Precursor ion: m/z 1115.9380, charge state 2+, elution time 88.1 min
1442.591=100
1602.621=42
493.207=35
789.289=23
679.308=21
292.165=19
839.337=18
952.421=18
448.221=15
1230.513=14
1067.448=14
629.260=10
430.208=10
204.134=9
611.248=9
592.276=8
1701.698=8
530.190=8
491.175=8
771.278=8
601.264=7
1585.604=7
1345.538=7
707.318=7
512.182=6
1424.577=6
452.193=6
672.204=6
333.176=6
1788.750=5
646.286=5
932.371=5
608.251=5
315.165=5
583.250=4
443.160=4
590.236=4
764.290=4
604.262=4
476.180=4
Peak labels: y2 +GK at 204.134, y3 +E at 333.176, y4 +C[+57.0215] at 493.207, y5 +V at 592.276, y6 +S at 679.308, y7 +C[+57.0215] at 839.337, y8 +L at 952.421, y9 +D at 1067.448, y10 +Y at 1230.513, y11 +D at 1345.538, y12 +P at 1442.591, y13 +C[+57.0215] at 1602.621, y14 +V at 1701.698, b2 +YK at 292.165, b3 +C[+47.9847] at 443.160, b4 +S at 530.190, b5 +V at 629.260, b6 +C[+57.0215] at 789.289, y3-H2O at 315.165, y4-NH3 at 476.180, y12-H2O at 1424.577, y13-NH3 at 1585.604, b4-H2O at 512.182, b5-H2O at 611.248, b6-H2O at 771.278, a5 at 601.264, int. PDYD at 491.175, int. PDYDL at 604.262, int. PDYDLC[+57.0215] at 764.290
Sequences that fit:
  YKC[+47.9847]SVC[+57.0215]PDYDLC[+57.0215]SVC[+57.0215]EGK (highly likely, 85%)
  another sequence or form (less likely, 15%)
Molecular formula: C90H139N23O35S4
Intensity explained: 86%
Source protein: Sequestosome-1 (SQSTM1, Q13501)
Position in protein: 140-157
Protein's organism: Homo sapiens
Order not fixed by the main ion series: Y1-K2, G17-K18

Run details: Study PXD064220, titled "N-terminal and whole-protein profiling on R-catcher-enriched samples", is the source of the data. In terms of species, the sample is from Homo sapiens. Experimental condition: material: cell line lysate, R-catcher-enriched proteins; treatment: R-catcher pull-down (N-terminal arginylation binder); extract: whole-protein tryptic digest, high-pH RPLC fractionated; fraction: high-pH fraction 06. Enzyme used for proteolysis: trypsin. MS/MS on Q Exactive, fragmentation by HCD.